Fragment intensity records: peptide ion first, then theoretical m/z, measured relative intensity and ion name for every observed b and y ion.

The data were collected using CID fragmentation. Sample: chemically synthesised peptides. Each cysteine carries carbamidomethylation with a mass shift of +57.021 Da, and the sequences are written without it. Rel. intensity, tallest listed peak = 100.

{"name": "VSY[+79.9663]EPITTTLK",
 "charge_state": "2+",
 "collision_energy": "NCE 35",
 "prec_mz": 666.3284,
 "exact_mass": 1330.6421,
 "mz": [260.197, 361.245, 430.137, 462.292, 559.180, 563.340, 573.278, 616.794, 656.233, 676.424, 769.317, 773.477, 870.365, 902.519, 971.412, 1145.549, 1185.544, 1232.581],
 "height": [1, 3, 9, 9, 39, 29, 2, 56, 8, 3, 13, 100, 3, 24, 2, 42, 3, 6],
 "assignment": ["y2", "y3", "b3", "y4", "b4", "y5", "y9(2+)", "y10(2+)", "b5", "y6", "b6", "y7", "b7", "y8", "b8", "y9", "b10", "y10"]}

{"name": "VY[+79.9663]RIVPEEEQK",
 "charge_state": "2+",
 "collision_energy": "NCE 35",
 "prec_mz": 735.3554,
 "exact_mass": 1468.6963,
 "mz": [275.171, 356.183, 404.214, 499.206, 533.257, 564.306, 612.291, 662.299, 685.821, 711.359, 759.352, 808.412, 858.420, 937.454, 971.504, 1066.497, 1195.539, 1323.598],
 "height": [3, 2, 2, 9, 9, 1, 8, 2, 8, 100, 83, 1, 6, 10, 6, 8, 13, 6],
 "assignment": ["y2", "b5(2+)", "y3", "b3", "y4", "y9(2+)", "b4", "y5", "y10(2+)", "b5", "y6", "b6", "y7", "b7", "y8", "b8", "b9", "b10"]}

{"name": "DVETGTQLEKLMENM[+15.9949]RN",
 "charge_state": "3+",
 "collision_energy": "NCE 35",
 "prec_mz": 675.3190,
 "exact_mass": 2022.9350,
 "mz": [215.103, 344.145, 405.665, 436.197, 445.193, 502.214, 526.255, 550.240, 551.275, 590.776, 603.262, 607.817, 647.318, 679.283, 711.347, 737.858, 761.871, 790.382, 794.880, 810.323, 840.906, 844.405, 868.398, 905.427, 923.407, 946.448, 973.447, 1101.542, 1214.626],
 "height": [5, 3, 2, 1, 3, 2, 2, 7, 6, 3, 1, 6, 6, 6, 3, 4, 4, 12, 2, 5, 56, 1, 3, 100, 1, 8, 2, 2, 2],
 "assignment": ["b2", "b3", "y6(2+)", "y3", "b4", "b5", "y8(2+)", "y4", "b10(2+)", "y9(2+)", "b6", "b11(2+)", "y10(2+)", "y5", "y11(2+)", "b13(2+)", "y12(2+)", "y13(2+)", "b14(2+)", "y6", "y14(2+)", "b8", "b15(2+)", "y15(2+)", "y7", "b16(2+)", "b9", "b10", "b11"]}

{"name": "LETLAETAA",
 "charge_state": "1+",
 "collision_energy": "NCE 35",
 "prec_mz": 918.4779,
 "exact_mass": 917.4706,
 "mz": [462.219, 528.303, 657.345, 676.351, 758.393, 829.430],
 "height": [3, 6, 15, 5, 28, 100],
 "assignment": ["y5", "b5", "b6", "y7", "b7", "b8"]}

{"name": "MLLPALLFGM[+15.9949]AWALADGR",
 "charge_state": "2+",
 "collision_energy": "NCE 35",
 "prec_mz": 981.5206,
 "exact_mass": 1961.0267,
 "mz": [347.167, 358.216, 418.204, 526.306, 531.289, 532.253, 602.326, 639.390, 662.329, 718.871, 752.474, 754.390, 788.405, 802.916, 859.442, 899.542, 916.000, 956.564, 1006.477, 1063.499, 1103.599, 1174.636, 1210.567, 1323.651, 1360.716, 1431.753, 1436.735, 1507.773, 1544.837, 1604.825, 1615.874, 1730.901, 1787.922],
 "height": [5, 3, 11, 4, 11, 3, 21, 14, 1, 2, 16, 3, 17, 100, 42, 21, 7, 18, 17, 43, 9, 15, 45, 21, 17, 17, 7, 1, 14, 14, 11, 6, 7],
 "assignment": ["y3", "b3", "y4", "b5", "y5", "y10(2+)", "y6", "b6", "y12(2+)", "y13(2+)", "b7", "y14(2+)", "y7", "y15(2+)", "y8", "b8", "y17(2+)", "b9", "y9", "y10", "b10", "b11", "y11", "y12", "b12", "b13", "y13", "y14", "b14", "y15", "b15", "b16", "b17"]}

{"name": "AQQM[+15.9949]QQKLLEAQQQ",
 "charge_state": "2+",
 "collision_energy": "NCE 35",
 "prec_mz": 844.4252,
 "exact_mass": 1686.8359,
 "mz": [275.135, 328.162, 403.194, 474.231, 475.197, 603.255, 607.814, 643.332, 680.848, 707.361, 716.357, 731.314, 744.877, 771.391, 829.441, 859.409, 957.536, 972.493, 1085.577, 1213.654, 1214.620, 1285.657, 1360.689, 1413.715, 1541.774],
 "height": [11, 7, 10, 22, 5, 23, 8, 14, 1, 34, 21, 16, 20, 100, 7, 7, 11, 24, 81, 5, 79, 54, 3, 44, 2],
 "assignment": ["y2", "b3", "y3", "y4", "b4", "b5", "b10(2+)", "b11(2+)", "y11(2+)", "b12(2+)", "y6", "b6", "y12(2+)", "b13(2+)", "y7", "b7", "y8", "b8", "b9", "y10", "b10", "b11", "y11", "b12", "b13"]}

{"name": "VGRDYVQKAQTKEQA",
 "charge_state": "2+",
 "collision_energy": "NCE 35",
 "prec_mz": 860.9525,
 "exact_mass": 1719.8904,
 "mz": [313.198, 428.225, 452.248, 475.251, 573.307, 576.299, 591.289, 623.831, 687.878, 690.357, 704.357, 704.857, 752.399, 775.394, 782.908, 811.418, 816.429, 818.416, 903.489, 946.510, 1017.548, 1031.548, 1130.616, 1145.606, 1246.654, 1293.680, 1374.749, 1408.707, 1503.791],
 "height": [3, 17, 2, 8, 3, 13, 7, 5, 47, 33, 8, 4, 42, 25, 5, 5, 100, 41, 17, 52, 30, 8, 4, 32, 7, 14, 8, 3, 5],
 "assignment": ["b3", "b4", "y8(2+)", "y4", "b10(2+)", "y5", "b5", "b11(2+)", "b12(2+)", "b6", "y6", "y12(2+)", "b13(2+)", "y7", "y13(2+)", "y14(2+)", "b14(2+)", "b7", "y8", "b8", "b9", "y9", "y10", "b10", "b11", "y11", "b12", "y12", "b13"]}

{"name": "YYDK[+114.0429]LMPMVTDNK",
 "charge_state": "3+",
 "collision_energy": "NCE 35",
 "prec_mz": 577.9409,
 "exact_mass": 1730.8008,
 "mz": [261.156, 288.653, 327.134, 342.653, 376.183, 399.195, 402.700, 442.161, 464.715, 468.220, 477.230, 513.242, 524.762, 628.296, 645.831, 678.820, 684.299, 703.344, 707.339, 736.333, 784.876, 797.383, 804.392, 928.423, 935.432, 1025.476],
 "height": [15, 2, 3, 1, 5, 2, 100, 4, 44, 14, 10, 9, 5, 5, 2, 5, 3, 12, 6, 5, 2, 11, 50, 52, 1, 1],
 "assignment": ["y2", "y5(2+)", "b2", "b4(2+)", "y3", "b5(2+)", "y7(2+)", "b3", "b6(2+)", "y8(2+)", "y4", "b7(2+)", "y9(2+)", "b9(2+)", "y10(2+)", "b10(2+)", "b4", "y11(2+)", "y6", "b11(2+)", "y12(2+)", "b5", "y7", "b6", "y8", "b7"]}

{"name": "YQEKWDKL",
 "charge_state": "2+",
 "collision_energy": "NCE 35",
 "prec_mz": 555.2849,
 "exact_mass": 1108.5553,
 "mz": [260.197, 275.137, 292.129, 375.224, 409.724, 421.172, 425.690, 473.753, 489.738, 561.303, 689.398, 735.346, 818.441, 850.373, 946.499, 978.468],
 "height": [24, 27, 74, 10, 1, 26, 3, 14, 87, 8, 33, 13, 100, 71, 3, 6],
 "assignment": ["y2", "b4(2+)", "b2", "y3", "y6(2+)", "b3", "b6(2+)", "y7(2+)", "b7(2+)", "y4", "y5", "b5", "y6", "b6", "y7", "b7"]}

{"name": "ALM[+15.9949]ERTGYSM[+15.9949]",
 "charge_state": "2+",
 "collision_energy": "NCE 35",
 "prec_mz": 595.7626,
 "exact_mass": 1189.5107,
 "mz": [185.128, 253.085, 332.164, 365.663, 416.149, 461.206, 469.724, 473.170, 503.702, 513.240, 560.244, 574.218, 617.308, 718.355, 730.319, 775.377, 859.361, 938.440, 1006.397, 1025.472],
 "height": [4, 50, 5, 1, 21, 6, 1, 15, 88, 4, 14, 39, 43, 19, 18, 32, 36, 100, 26, 44],
 "assignment": ["b2", "y2", "b3", "y6(2+)", "y3", "b4", "b8(2+)", "y4", "y8(2+)", "b9(2+)", "y9(2+)", "y5", "b5", "b6", "y6", "b7", "y7", "b8", "y8", "b9"]}

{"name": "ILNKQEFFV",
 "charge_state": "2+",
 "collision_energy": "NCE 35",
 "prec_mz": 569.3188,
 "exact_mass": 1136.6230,
 "mz": [227.175, 265.155, 341.218, 412.223, 437.245, 456.235, 469.313, 510.779, 512.777, 541.266, 597.372, 669.324, 726.414, 797.419, 873.483, 911.462, 1020.551, 1024.546],
 "height": [16, 35, 5, 9, 15, 3, 5, 100, 11, 11, 6, 4, 24, 9, 72, 65, 17, 4],
 "assignment": ["b2", "y2", "b3", "y3", "b7(2+)", "y7(2+)", "b4", "b8(2+)", "y8(2+)", "y4", "b5", "y5", "b6", "y6", "b7", "y7", "b8", "y8"]}

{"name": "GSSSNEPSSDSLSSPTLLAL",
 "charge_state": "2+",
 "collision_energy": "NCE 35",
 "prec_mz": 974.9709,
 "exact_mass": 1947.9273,
 "mz": [316.223, 429.307, 627.408, 714.440, 746.295, 833.327, 914.556, 948.354, 1035.386, 1116.615, 1235.502, 1322.534, 1520.635, 1630.817, 1633.719, 1746.803],
 "height": [9, 5, 71, 78, 2, 14, 17, 8, 17, 9, 100, 63, 6, 3, 23, 5],
 "assignment": ["y3", "y4", "y6", "y7", "b8", "b9", "y9", "b10", "b11", "y11", "b13", "b14", "b16", "y16", "b17", "b18"]}

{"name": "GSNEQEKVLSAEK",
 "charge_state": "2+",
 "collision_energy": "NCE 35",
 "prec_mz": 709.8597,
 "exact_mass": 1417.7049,
 "mz": [276.155, 347.193, 434.225, 516.205, 536.767, 547.309, 572.286, 580.812, 636.807, 637.833, 645.247, 646.377, 681.349, 773.342, 774.472, 872.411, 985.495, 1072.527, 1143.564, 1272.607],
 "height": [9, 20, 100, 2, 4, 68, 6, 2, 2, 13, 2, 52, 24, 20, 6, 32, 58, 16, 12, 15],
 "assignment": ["y2", "y3", "y4", "b5", "b10(2+)", "y5", "b11(2+)", "y10(2+)", "b12(2+)", "y11(2+)", "b6", "y6", "y12(2+)", "b7", "y7", "b8", "b9", "b10", "b11", "b12"]}

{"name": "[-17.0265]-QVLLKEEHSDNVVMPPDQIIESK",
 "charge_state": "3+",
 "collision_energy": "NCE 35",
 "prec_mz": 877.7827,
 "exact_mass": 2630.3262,
 "mz": [324.192, 437.276, 476.271, 513.777, 579.297, 581.791, 638.812, 688.346, 694.413, 717.414, 737.880, 803.401, 823.456, 832.441, 851.927, 929.494, 960.515, 1021.996, 1026.547, 1033.989, 1078.538, 1135.080, 1157.587, 1162.574, 1199.602, 1256.656, 1375.685, 1474.754, 1605.794],
 "height": [4, 6, 1, 29, 4, 3, 4, 28, 2, 2, 35, 51, 2, 2, 4, 8, 3, 3, 100, 2, 2, 3, 33, 1, 4, 19, 2, 4, 7],
 "assignment": ["b3", "b4", "y4", "y9(2+)", "y10(2+)", "b10(2+)", "b11(2+)", "b12(2+)", "b6", "y6", "b13(2+)", "b14(2+)", "b7", "y7", "b15(2+)", "y8", "b8", "b18(2+)", "y9", "y18(2+)", "b19(2+)", "b20(2+)", "y10", "b10", "b21(2+)", "y11", "b12", "b13", "b14"]}